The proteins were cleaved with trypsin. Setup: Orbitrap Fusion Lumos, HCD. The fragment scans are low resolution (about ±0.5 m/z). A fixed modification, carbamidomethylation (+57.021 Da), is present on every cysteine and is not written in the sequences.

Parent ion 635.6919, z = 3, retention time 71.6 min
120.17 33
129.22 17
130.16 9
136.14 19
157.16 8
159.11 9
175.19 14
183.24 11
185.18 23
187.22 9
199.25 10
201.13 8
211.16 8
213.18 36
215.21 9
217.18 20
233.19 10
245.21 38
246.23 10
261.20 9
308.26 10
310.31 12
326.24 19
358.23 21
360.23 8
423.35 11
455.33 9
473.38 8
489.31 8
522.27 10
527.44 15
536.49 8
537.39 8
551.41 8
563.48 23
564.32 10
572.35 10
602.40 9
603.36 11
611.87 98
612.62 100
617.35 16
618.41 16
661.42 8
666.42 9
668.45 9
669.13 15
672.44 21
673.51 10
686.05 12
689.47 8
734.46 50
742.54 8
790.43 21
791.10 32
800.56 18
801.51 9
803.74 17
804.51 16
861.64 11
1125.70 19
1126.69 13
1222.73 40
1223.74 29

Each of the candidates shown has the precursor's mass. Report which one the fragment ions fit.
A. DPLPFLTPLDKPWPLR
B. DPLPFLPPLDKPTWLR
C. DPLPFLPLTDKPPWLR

B, which is DPLPFLPPLDKPTWLR. b and y ions matched to peaks: 8 for A, 13 for B and 10 for C.

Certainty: firm, 99%
Fragment assignments: 175.19 [y(1)+]; 672.44 [y(5)+]; 800.56 [y(6)+]; 1125.70 [y(9)+]; 563.48 [y(9)++]; 1222.73 [y(10)+]; 611.87 [y(10)++]; 668.45 [y(11)++]; 790.43 [y(13)++]; 213.18 [b(2)+]; 326.24 [b(3)+]; 423.35 [b(4)+]; 617.35 [b(11)++]; 157.16 [y(1)-H2O+]; 308.26 [b(3)-H2O+]; 185.18 [a(2)+]; 120.17 [imm F]; 159.11 [imm W]; 673.51 [y(5)+ 13C]; 801.51 [y(6)+ 13C]; 1126.69 [y(9)+ 13C]; 1223.74 [y(10)+ 13C]